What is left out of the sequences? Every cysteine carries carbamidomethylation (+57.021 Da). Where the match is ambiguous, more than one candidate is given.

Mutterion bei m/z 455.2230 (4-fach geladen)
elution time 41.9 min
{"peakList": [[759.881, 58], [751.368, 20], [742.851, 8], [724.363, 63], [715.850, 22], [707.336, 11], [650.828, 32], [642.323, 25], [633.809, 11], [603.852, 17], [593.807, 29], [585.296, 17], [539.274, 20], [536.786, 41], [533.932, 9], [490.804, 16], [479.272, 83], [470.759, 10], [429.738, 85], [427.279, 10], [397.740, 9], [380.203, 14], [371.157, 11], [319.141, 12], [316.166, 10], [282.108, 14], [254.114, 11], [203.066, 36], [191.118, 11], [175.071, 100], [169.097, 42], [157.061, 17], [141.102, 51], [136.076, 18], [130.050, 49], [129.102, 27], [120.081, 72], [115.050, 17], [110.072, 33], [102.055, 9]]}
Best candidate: DSPAFNNDVVQRRHY, probability 0.99
Modifications: none; Chemical formula: C78H116N26O25; Monoisotopic mass: 1816.8605 Da; Bonds covered: 10 of 14; Organism: Homo sapiens; Residues the ladder does not order: D1-S2, Q11-R13, H14-Y15
Peaks accounted for:
ion	m/z
imm(H)	110.072
imm(F)	120.081
imm(Y)	136.076
internal-PA-CO	141.102
internal-PA	169.097
a(2)	175.071
b(2)	203.066
b(3)-H2O	282.108
internal-PAF	316.166
y(2)	319.141
b(4)	371.157
y(5) 2+	380.203
y(6) 2+	429.738
y(7)-NH3 2+	470.759
y(7) 2+	479.272
y(8) 2+	536.786
y(13) 3+	539.274
y(9)-NH3 2+	585.296
y(9) 2+	593.807
y(10) 2+	650.828
y(11)-NH3 2+	715.850
y(11) 2+	724.363
y(12)-NH3 2+	751.368
y(12) 2+	759.881

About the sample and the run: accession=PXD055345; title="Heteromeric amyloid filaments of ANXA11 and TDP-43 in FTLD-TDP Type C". Sample species: Homo sapiens. Sample details: material: prefrontal cortex, sarkosyl-insoluble filament extract; clinical group: FTLD-TDP type C; extract: sarkosyl-insoluble, chymotrypsin digest; fraction: 3. Cleaved with chymotrypsin. Spectra from Q Exactive Plus, fragmentation method HCD.